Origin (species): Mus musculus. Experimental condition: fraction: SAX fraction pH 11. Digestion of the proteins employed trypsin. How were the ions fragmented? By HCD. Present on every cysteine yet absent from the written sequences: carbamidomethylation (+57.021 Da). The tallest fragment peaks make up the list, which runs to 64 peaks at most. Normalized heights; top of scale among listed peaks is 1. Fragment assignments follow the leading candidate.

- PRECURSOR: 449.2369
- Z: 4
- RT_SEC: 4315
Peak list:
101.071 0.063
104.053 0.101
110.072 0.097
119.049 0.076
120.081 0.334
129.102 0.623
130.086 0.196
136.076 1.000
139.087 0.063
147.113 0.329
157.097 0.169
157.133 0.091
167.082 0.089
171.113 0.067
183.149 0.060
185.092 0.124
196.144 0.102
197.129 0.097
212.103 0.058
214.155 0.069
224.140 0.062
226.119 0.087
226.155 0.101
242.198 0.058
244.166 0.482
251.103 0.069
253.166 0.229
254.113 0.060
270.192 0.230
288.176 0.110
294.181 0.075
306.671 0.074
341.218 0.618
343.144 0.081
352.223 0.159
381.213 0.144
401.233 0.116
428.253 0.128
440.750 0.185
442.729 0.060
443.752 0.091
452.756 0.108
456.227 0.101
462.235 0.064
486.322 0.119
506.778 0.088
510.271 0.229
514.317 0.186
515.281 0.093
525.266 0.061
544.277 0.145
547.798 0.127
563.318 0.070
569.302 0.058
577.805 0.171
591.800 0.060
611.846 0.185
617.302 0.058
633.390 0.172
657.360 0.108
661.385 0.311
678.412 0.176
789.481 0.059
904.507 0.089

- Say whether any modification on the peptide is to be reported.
  None to report.

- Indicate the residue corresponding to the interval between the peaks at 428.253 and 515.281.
  The difference is 87.028, which corresponds to serine (S), residue mass 87.032.

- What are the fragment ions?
  147.113  y1
244.166  y2
341.218  y3
171.113  y3++
428.253  y4
515.281  y5
306.671  y6++
270.192  b2
401.233  b3
514.317  b4
661.385  b5
789.481  b6
904.507  b7
452.756  b7++
510.271  b8++
591.800  b9++
456.227  b11+++
129.102  y1-H2O
130.086  y1-NH3
226.155  y2-H2O
253.166  b2-NH3
443.752  b7-H2O++
242.198  a2
486.322  a4
633.390  a5
157.097  PS-CO internal
167.082  PS-H2O internal
185.092  PS internal
104.053  imm. M
120.081  imm. F
136.076  imm. Y

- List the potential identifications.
  LRMLFKDDYPSSPPK
Probability correct: 99%
Also possible: none found

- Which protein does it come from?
  SUMO-conjugating enzyme UBC9 (Ube2i, P63280), residues 60 to 74.

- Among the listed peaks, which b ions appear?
  b2, b3, b4, b5, b6, b7, b8, b9 and b11.

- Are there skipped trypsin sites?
  The sequence shows 2: after R2 and K6.